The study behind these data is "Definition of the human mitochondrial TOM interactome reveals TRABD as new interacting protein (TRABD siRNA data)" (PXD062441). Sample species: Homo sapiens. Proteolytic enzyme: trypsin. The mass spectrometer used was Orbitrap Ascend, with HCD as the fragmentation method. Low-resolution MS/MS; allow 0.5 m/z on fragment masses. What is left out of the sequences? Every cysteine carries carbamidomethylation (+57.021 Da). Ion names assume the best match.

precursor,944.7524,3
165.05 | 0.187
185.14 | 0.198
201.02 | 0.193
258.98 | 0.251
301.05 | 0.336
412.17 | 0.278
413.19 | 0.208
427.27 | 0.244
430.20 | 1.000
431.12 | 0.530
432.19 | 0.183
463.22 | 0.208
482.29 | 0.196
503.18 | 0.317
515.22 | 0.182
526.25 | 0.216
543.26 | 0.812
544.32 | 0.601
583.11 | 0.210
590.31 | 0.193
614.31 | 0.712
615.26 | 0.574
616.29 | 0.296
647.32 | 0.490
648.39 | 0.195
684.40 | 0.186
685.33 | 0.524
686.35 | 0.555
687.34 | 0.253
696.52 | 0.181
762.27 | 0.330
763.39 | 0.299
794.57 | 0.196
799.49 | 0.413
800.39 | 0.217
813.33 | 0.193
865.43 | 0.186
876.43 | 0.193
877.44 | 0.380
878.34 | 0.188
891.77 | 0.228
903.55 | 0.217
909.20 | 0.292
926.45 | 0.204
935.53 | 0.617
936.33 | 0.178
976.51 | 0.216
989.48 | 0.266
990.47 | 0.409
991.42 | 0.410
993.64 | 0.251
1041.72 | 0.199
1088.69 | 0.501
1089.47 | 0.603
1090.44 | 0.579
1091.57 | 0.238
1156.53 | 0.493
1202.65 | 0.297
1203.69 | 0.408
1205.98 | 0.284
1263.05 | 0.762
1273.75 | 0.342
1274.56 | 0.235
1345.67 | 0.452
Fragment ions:
185.14  y1
647.32  y5
794.57  y6
865.43  y7
993.64  y8
1041.72  y16++
1156.53  y18++
1205.98  y19++
1263.05  y20++
976.51  y8-NH3
503.18  b4-H2O
648.39  y5 isotope
Putative peptide: FCNVDDDELR[Label:13C(6)15N(4)]EYCIQAFESFVR[Label:13C(6)15N(4)]
Match confidence: 0.99
Calculated mass: 2831.2434 Da
Mass error: -2.8 ppm
Organism: Homo sapiens
Neutral mass: 2831.235 Da
Residues the ladder does not order: F1-C2, D7-I14, E18-V21